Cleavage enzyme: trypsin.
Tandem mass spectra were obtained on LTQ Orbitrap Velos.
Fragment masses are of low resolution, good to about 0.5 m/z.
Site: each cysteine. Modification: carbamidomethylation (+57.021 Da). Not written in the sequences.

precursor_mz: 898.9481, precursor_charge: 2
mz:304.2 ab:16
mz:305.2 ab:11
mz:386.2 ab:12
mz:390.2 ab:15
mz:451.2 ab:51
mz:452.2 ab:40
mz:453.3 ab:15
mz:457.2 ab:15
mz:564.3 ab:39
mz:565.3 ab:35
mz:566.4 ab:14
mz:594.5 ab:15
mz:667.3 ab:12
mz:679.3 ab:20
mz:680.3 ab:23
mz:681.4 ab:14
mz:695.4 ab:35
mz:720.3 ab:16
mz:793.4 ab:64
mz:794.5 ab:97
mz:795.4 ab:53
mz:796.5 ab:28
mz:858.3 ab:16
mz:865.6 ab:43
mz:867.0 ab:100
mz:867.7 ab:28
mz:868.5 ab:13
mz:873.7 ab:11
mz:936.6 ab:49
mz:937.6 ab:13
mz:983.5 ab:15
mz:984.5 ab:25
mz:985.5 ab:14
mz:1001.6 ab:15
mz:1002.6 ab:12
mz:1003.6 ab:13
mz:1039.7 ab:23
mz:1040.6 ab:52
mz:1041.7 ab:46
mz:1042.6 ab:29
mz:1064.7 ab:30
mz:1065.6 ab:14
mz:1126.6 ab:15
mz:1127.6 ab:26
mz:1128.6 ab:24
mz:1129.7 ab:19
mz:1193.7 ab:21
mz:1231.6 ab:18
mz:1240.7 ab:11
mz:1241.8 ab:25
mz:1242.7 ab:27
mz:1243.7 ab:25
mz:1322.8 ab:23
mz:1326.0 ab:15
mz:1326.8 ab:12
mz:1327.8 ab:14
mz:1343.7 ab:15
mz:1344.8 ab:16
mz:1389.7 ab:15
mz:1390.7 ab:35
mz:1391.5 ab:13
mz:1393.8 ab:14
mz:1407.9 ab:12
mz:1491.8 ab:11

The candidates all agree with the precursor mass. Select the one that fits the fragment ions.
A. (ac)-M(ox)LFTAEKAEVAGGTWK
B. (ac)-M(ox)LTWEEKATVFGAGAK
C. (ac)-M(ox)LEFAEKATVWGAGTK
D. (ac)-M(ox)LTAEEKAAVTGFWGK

D
How many b and y ions match? 0 for A, 1 for B, 1 for C and 12 for D.

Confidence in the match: 0.99
Matched peaks: [(794.5, "y7"), (795.4, "y7 M+1"), (936.6, "y9"), (865.6, "y8"), (695.4, "y6"), (1064.7, "y10"), (1242.7, "b12-H2O"), (1322.8, "y12"), (1193.7, "y11"), (457.2, "b4-H2O"), (594.5, "y5"), (1389.7, "b13-H2O"), (390.2, "y3"), (1065.6, "y10 M+1"), (1393.8, "y13"), (1003.6, "b9"), (937.6, "y9 M+1"), (386.2, "b3-H2O"), (1407.9, "b13")]